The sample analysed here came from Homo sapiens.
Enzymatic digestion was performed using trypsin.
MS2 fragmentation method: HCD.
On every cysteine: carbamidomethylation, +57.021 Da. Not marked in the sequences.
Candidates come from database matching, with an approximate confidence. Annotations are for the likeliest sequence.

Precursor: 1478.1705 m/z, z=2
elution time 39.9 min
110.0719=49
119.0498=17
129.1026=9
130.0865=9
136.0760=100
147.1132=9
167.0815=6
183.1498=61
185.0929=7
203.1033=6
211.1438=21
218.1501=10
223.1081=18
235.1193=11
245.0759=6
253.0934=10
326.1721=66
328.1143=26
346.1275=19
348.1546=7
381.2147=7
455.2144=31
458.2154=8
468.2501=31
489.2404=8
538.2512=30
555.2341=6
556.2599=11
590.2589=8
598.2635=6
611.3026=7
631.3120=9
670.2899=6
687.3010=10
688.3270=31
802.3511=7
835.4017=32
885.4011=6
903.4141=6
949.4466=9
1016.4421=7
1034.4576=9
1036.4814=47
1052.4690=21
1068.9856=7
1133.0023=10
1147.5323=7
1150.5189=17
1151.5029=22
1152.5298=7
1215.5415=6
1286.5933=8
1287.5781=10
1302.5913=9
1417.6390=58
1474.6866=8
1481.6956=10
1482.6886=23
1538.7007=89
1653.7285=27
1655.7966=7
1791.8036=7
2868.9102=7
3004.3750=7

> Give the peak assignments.
147.1132 y1+, 218.1501 y2+, 381.2147 y3+, 468.2501 y4+, 631.3120 y5+, 688.3270 y6+, 835.4017 y7+, 949.4466 y8+, 1036.4814 y9+, 1150.5189 y10+, 1287.5781 y11+, 1481.6956 y13+, 1538.7007 y14+, 1653.7285 y15+, 1133.0023 y20++, 203.1033 b2+, 1052.4690 b9+, 1302.5913 b11+, 1417.6390 b12+, 903.4141 b16++, 129.1026 y1-H2O+, 130.0865 y1-NH3+, 1286.5933 y23-H2O++, 185.0929 b2-H2O+, 348.1546 b3-H2O+, 802.3511 b7-H2O+, 1034.4576 b9-H2O+, 1147.5323 b10-H2O+, 183.1498 internal PI-CO, 211.1438 internal PI, 235.1193 internal PH, 245.0759 internal DE, 253.0934 internal HN[+0.9840], 326.1721 internal PID, 328.1143 internal DET-H2O, 346.1275 internal DET, 455.2144 internal PIDE, 556.2599 internal PIDET, 687.3010 internal PIDETM, 110.0719 imm H, 136.0760 imm Y

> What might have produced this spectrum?
1. TTYPIDETMIHN[+0.9840]GPPHNSNFGYSYAK: secure